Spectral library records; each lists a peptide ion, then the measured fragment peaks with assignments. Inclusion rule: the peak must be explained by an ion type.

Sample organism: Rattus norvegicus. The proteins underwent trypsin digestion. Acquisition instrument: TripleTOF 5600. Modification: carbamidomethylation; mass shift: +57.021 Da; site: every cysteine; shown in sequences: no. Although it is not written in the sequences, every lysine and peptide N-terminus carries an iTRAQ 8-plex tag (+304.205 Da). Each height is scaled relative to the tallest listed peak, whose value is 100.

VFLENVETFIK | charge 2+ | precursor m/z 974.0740
305.21	35	cleaved tag
376.28	33	a1
404.28	100	b1
451.31	48	y1
523.34	16	a2
551.36	41	b2
564.41	22	y2
793.47	17	b4
907.50	35	b5
1006.58	20	b6
1135.61	18	b7
1218.64	9	b8-H2O
Conf.: confident, 99%